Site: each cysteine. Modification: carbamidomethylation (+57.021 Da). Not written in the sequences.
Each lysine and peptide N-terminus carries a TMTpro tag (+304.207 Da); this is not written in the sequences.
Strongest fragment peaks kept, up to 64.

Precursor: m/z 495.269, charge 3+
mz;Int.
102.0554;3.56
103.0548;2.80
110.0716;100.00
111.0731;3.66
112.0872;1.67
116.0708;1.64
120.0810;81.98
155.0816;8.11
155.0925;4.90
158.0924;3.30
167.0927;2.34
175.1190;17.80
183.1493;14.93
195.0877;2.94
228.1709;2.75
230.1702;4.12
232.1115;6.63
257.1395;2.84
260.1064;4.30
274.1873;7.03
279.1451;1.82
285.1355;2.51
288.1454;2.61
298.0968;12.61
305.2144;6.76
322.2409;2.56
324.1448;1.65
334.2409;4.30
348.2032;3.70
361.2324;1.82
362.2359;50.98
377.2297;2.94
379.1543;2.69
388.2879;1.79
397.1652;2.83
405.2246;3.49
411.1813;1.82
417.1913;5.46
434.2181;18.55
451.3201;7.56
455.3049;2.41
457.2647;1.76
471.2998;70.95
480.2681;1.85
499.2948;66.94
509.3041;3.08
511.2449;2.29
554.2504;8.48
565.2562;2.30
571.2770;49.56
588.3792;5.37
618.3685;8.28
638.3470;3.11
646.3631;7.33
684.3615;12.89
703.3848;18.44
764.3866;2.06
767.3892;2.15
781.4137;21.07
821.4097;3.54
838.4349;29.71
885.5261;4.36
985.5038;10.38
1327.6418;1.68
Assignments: imm(H) = 110.0716 | imm(R-NH3) = 112.0872 | imm(F) = 120.0810 | int(GP) = 155.0816 | y1-NH3 = 158.0924 | y1 = 175.1190 | int(CV-CO) = 232.1115 | int(HF-CO) = 257.1395 | int(CV) = 260.1064 | y2 = 274.1873 | int(HF) = 285.1355 | int(HC) = 298.0968 | tag ion = 305.2144 | a1 = 334.2409 | int(PIH) = 348.2032 | b1 = 362.2359 | int(HCV) = 397.1652 | int(GPIH) = 405.2246 | int(IHC) = 411.1813 | y3-NH3 = 417.1913 | y3 = 434.2181 | b6++ = 457.2647 | a2 = 471.2998 | b2 = 499.2948 | y4-NH3 = 554.2504 | y4 = 571.2770 | a3 = 618.3685 | b3 = 646.3631 | y5 = 684.3615 | b4 = 703.3848 | y6-NH3 = 764.3866 | y6 = 781.4137 | y7-NH3 = 821.4097 | y7 = 838.4349 | y8 = 985.5038
Best match: GHFGPIHCVR - 0.99
Modifications: only the fixed ones
Theoretical neutral mass: 1482.7839 Da
Backbone bonds with an ion: 9 of 9
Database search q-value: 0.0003
From protein: Serine-threonine kinase receptor-associated protein (STRAP, Q9Y3F4)
Residues: 263-272
Organism: Homo sapiens
Measured neutral mass: 1482.785 Da
Order not shown by the fragments: none

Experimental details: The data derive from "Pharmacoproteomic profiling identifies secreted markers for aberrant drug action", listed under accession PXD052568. The sample was taken from Homo sapiens. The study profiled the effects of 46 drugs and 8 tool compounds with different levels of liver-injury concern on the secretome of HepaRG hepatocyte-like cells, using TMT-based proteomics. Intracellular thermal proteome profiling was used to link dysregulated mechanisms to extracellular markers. The sample: strain: HepaRG. Proteolysis was carried out with trypsin.